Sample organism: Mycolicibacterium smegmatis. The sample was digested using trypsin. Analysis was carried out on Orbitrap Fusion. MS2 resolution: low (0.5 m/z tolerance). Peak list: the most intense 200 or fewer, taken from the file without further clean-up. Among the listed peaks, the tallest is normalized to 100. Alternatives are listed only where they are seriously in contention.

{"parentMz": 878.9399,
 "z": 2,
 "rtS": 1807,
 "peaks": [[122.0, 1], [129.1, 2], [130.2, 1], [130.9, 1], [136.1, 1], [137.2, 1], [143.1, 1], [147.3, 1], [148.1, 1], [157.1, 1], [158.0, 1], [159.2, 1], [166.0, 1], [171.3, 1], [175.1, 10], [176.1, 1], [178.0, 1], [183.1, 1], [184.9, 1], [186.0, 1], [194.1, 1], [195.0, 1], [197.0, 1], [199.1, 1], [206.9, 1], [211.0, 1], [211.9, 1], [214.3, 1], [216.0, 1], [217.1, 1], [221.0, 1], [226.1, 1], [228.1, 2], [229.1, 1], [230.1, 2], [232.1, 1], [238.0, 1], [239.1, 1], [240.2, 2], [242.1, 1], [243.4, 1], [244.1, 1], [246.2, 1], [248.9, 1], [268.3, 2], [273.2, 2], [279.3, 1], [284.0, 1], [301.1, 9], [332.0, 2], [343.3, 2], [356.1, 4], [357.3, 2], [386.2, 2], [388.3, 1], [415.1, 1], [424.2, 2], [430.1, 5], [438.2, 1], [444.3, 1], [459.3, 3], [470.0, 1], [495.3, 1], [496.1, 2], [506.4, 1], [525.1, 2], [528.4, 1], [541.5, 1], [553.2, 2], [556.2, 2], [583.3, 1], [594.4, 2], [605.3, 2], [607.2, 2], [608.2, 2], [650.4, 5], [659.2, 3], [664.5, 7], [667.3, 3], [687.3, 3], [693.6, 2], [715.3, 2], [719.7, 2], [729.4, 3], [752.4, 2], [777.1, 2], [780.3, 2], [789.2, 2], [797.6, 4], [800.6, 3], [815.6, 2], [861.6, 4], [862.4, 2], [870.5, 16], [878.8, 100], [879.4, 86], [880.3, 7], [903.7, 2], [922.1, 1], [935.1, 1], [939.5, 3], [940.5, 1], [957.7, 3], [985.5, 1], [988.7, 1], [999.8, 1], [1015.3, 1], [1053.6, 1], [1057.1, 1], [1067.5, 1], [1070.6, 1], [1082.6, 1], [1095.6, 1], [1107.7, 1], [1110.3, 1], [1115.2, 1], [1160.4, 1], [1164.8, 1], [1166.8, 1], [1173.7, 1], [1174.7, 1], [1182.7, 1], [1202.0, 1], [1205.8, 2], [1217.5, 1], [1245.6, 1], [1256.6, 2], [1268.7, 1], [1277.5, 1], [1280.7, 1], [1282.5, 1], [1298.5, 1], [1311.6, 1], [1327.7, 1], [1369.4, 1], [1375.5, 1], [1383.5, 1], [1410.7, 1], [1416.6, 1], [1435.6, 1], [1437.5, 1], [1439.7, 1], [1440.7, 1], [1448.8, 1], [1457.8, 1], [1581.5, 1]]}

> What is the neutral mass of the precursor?
1755.865 Da, the result of (m/z minus 1.00728) times 2.

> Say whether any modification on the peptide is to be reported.
Negative.

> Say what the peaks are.
175.1: y1, 388.3: y3, 459.3: y4, 1070.6: y10, 1327.7: y12, 664.5: y12 2+, 797.6: y14 2+, 301.1: b2, 430.1: b3, 687.3: b5, 985.5: b8, 1298.5: b11, 157.1: y1-H2O, 158.0: y1-NH3, 1053.6: y10-NH3, 1182.7: y11-NH3, 1439.7: y13-NH3, 1280.7: b11-H2O, 273.2: a2, 1440.7: y13-NH3 isotope

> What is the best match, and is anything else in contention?
YHEQEANIIAEAGRR
Confidence: confident, 99%

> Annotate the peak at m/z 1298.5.
The signal at m/z 1298.5 corresponds to b11, namely the first 11 residues (YHEQEANIIAE), charge 1+.

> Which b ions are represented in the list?
b2, b3, b5, b8 and b11.